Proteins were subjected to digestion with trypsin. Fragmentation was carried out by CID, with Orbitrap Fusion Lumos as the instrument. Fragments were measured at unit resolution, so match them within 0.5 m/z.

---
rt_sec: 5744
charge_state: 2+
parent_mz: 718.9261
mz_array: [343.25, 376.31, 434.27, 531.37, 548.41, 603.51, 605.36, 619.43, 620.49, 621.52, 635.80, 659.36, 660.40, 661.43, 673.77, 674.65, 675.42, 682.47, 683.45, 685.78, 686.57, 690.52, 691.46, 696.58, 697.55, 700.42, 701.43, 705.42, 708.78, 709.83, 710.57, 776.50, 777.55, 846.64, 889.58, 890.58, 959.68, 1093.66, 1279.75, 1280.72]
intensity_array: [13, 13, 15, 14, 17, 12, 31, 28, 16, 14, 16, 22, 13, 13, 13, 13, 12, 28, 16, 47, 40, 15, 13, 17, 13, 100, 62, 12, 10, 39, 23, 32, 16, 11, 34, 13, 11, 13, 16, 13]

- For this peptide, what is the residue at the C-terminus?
  Arginine (R).

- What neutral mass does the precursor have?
  1435.838 Da, found by subtracting 1.00728 from the m/z and multiplying the difference by 2.

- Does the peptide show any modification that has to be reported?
  Affirmative: a TMT 6/10/11-plex tag on the N-terminus.

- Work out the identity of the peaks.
  548.41 = y4+ | 661.43 = y5+ | 846.64 = y7+ | 959.68 = y8+ | 705.42 = b4+ | 776.50 = b5+ | 889.58 = b6+ | 434.27 = y3-NH3+ | 531.37 = y4-NH3+ | 709.83 = parent-H2O++ | 777.55 = b5+ isotope | 890.58 = b6+ isotope

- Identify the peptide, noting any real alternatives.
  [TMT6plex]-TFINALPIYR, 99%

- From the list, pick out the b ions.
  b4, b5 and b6.

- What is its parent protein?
  Photosystem I reaction center subunit XI (psaL, P95822), residues 29 to 38 (shared; other genes: 1).

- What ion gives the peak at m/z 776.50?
  The ion observed at m/z 776.50 is b5+. It represents the first 5 residues (TFINA), charge 1+.